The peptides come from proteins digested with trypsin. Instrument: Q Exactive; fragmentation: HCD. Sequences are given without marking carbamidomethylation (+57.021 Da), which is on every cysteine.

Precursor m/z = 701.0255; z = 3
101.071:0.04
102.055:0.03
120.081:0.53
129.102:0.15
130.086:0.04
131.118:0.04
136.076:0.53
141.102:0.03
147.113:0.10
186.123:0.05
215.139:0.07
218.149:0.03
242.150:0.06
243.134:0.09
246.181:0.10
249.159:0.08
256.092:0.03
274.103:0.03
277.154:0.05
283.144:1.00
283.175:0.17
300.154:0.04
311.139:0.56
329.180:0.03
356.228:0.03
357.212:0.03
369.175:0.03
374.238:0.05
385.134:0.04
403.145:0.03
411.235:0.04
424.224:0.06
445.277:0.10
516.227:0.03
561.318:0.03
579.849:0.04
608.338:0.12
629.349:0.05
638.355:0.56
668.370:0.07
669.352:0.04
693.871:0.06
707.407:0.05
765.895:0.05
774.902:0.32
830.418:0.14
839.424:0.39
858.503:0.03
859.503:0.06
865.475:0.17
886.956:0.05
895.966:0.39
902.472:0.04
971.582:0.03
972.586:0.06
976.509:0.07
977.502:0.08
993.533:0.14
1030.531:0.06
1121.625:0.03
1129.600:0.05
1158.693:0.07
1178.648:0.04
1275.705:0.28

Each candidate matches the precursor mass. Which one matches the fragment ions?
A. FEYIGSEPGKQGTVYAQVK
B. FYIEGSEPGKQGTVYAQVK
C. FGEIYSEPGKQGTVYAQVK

The answer is B.

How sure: secure
Matched peaks:
| m/z | ion |
|---|---|
| 147.113 | y1 |
| 246.181 | y2 |
| 374.238 | y3 |
| 445.277 | y4 |
| 608.338 | y5 |
| 707.407 | y6 |
| 865.475 | y8 |
| 993.533 | y9 |
| 1121.625 | y10 |
| 561.318 | y10^2 |
| 1178.648 | y11 |
| 1275.705 | y12 |
| 638.355 | y12^2 |
| 774.902 | y15^2 |
| 839.424 | y16^2 |
| 895.966 | y17^2 |
| 977.502 | y18^2 |
| 311.139 | b2 |
| 424.224 | b3 |
| 129.102 | y1-18 |
| 130.086 | y1-17 |
| 356.228 | y3-18 |
| 357.212 | y3-17 |
| 976.509 | y9-17 |
| 629.349 | y12-18^2 |
| 693.871 | y13-18^2 |
| 765.895 | y15-18^2 |
| 830.418 | y16-18^2 |
| 886.956 | y17-18^2 |
| 283.144 | a2 |
| 186.123 | GK internal |
| 215.139 | IE-28 internal |
| 243.134 | IE internal |
| 249.159 | YI-28 internal |
| 256.092 | EGS-18 internal |
| 274.103 | EGS internal |
| 277.154 | YI internal |
| 283.175 | PGK internal |
| 300.154 | IEG internal |
| 403.145 | EGSE internal |
| 411.235 | PGKQ internal |
| 101.071 | imm. Q |
| 102.055 | imm. E |
| 120.081 | imm. F |
| 136.076 | imm. Y |